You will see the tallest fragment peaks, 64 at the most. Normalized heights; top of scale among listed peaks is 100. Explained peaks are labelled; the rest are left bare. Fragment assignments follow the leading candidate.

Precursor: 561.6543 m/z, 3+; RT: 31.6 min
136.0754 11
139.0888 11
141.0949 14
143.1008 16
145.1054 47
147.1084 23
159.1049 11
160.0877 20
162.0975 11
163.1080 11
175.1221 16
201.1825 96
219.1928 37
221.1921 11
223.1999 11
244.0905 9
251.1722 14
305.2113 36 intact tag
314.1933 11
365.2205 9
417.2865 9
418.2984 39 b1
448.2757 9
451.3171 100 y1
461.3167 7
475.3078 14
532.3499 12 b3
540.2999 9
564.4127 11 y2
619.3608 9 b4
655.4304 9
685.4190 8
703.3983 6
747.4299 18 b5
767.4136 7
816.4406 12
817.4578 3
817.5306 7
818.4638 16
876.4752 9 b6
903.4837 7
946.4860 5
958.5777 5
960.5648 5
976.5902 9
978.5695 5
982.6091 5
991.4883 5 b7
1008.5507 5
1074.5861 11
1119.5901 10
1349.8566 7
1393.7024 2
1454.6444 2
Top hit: [iTRAQ8plex]-LGGSQEDQIK[iTRAQ8plex], firm
Chemical formula: C58[13C]14H123N19[15N]2O24 | Calculated monoisotopic mass: 1681.9460 Da | Share of listed intensity explained: 29% | Backbone bonds with an ion: 8 of 9 | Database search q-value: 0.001 | Organism: Homo sapiens | Residues whose order the peaks leave open: none

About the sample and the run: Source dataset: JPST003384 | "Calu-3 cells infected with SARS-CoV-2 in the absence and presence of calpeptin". The specimen is from Homo sapiens. The sample: strain: Calu-3; material: cells. Peptides were generated by digestion with trypsin. Measured on TripleTOF 5600.